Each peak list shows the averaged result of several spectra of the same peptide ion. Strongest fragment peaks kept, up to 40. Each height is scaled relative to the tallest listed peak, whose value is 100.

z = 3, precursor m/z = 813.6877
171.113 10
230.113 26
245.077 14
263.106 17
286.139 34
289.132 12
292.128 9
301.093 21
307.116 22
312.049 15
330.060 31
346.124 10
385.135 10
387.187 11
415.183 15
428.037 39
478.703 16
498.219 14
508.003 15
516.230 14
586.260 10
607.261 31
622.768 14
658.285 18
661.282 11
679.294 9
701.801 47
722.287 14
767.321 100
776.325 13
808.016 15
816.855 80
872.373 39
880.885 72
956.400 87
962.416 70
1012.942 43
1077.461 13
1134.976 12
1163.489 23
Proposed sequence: LGDETYQVMSAC(+57.02)KPHDC(+57.02)GSQR (confidence 0.99)
Modifications: carbamidomethylation on C12 and carbamidomethylation on C17 | Formula: C98H155N31O36S3 | Matched intensity: 80% | Bond coverage: 14 of 20 | Protein match: Inhibitor of vertebrate lysozyme (ivy, P0AD59) | Position in protein: 74-94 | Order taken from the database: C12-K13, P14-H15, C17-R21
Peak labels:
171.11,b2
245.08,internal DE
286.14,b3
289.13,internal C(+57.02)K
292.13,internal YQ
346.12,internal DET
387.19,a4
415.18,b4
478.70,y8^2+
498.22,b5-18
516.23,b5
607.26,y5
622.77,y10^2+
658.29,y11^2+
661.28,b6-18
679.29,b6
701.80,y12^2+
722.29,y6
767.32,y13^2+
808.02,precursor-17^3+
816.86,y14^2+
872.37,y15-17^2+
880.89,y15^2+
956.40,y8
962.42,y16^2+
1012.94,y17^2+
1077.46,y18^2+
1134.98,y19^2+
1163.49,y20^2+

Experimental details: Sample origin: Escherichia coli. The spectra were recorded with HCD fragmentation.